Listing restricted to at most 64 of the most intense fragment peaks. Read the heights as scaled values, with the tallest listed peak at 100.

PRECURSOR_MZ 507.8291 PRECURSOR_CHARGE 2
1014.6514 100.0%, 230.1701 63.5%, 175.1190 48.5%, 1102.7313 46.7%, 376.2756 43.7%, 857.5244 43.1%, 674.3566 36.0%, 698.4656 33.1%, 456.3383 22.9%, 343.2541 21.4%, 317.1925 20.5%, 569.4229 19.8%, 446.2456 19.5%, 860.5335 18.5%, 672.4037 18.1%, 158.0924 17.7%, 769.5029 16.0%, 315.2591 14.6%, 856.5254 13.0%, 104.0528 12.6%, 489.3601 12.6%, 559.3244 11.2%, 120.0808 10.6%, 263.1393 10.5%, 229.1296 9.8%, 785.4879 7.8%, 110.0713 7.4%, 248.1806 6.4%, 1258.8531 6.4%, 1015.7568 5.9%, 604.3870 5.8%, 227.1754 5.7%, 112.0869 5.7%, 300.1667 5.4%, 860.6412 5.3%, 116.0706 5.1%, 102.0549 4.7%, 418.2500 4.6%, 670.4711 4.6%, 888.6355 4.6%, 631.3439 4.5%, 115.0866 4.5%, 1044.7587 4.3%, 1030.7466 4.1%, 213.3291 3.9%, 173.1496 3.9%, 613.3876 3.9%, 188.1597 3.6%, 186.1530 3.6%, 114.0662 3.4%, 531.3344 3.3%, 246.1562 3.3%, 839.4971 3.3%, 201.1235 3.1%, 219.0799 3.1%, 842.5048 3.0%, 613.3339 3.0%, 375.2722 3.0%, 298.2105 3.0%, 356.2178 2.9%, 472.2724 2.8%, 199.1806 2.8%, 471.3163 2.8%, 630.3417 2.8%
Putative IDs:
* [+229.1629]-ILLEAAR: 80%
Observed mass: 1013.644 Da
Assigned peaks: imm. E 102.0549 | imm. R-NH3 112.0869 | y1-NH3+ 158.0924 | y1+ 175.1190 | y2-NH3+ 229.1296 | whole tag 230.1701 | y2+ 246.1562 | y3-NH3+ 300.1667 | a1+ 315.2591 | y3+ 317.1925 | b1+ 343.2541 | int LLE 356.2178 | b2+ 456.3383 | y5+ 559.3244 | b3+ 569.4229 | a4+ 670.4711 | y6+ 672.4037 | b4+ 698.4656 | b5+ 769.5029 | precursor+ 1014.6514

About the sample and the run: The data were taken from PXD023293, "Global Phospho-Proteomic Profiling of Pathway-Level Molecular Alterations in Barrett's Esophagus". Source organism: Homo sapiens. The sample: material: esophageal biopsy; multiplexed: Barrett's esophagus, paired adjacent normal and non-Barrett's control biopsies. Digested with trypsin. The experiment used Q Exactive HF-X as its mass spectrometer. Charge deconvolution was applied to those fragments whose charge was readable.